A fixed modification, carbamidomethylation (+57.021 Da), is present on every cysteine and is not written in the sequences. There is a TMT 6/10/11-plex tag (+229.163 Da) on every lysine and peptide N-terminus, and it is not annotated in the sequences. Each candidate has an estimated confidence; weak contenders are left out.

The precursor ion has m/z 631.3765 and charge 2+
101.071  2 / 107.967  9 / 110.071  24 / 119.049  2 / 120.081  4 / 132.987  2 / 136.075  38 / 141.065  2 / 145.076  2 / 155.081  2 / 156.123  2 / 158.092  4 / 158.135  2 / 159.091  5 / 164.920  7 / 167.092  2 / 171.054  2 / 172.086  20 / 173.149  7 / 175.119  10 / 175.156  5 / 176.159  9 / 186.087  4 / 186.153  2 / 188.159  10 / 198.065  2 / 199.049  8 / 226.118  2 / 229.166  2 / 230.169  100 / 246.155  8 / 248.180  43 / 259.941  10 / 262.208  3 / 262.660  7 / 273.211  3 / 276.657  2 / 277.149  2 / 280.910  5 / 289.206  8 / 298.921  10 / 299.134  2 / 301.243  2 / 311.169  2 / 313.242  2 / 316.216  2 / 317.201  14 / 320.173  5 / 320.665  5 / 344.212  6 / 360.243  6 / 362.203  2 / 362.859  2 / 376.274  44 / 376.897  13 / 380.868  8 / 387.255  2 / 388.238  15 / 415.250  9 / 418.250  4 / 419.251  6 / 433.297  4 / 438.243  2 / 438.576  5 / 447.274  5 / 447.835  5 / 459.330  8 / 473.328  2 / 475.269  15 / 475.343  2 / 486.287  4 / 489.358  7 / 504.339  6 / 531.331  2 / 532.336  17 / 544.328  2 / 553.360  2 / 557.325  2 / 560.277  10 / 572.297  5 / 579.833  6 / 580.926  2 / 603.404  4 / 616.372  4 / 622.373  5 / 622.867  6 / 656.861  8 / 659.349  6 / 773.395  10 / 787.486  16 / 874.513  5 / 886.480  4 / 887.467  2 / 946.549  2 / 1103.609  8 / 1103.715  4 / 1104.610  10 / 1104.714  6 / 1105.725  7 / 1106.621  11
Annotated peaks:
- y1, 376.274
- y2, 489.358
- y3, 603.404
- y5, 787.486
- y6, 874.513
- b1, 317.201
- b2, 388.238
- b3, 475.269
- b5, 659.349
- b6, 773.395
- b7, 886.480
- a1, 289.206
- a2, 360.243
- a3, 447.274
- precursor-H2O^2, 622.373
- precursor-NH3^2, 622.867
- internal PSN, 299.134
- whole tag, 230.169
Peptide: SASPSNIK (confident, 99%)
Modifications: only the fixed ones; Molecular formula: C49[13C]8H98N12[15N]2O17; Theoretical neutral mass: 1260.7443 Da; Matched intensity: 35%

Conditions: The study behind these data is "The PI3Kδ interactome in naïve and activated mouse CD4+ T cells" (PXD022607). The sample was taken from Mus musculus. Sample details: material: CD4+ T cell blasts; extract: streptavidin affinity purification; mixed: p110δ-AviTag vs control pull-down, unstimulated vs TCR-stimulated. Protease used: trypsin. MS instrument: Q Exactive Plus | fragmentation: HCD.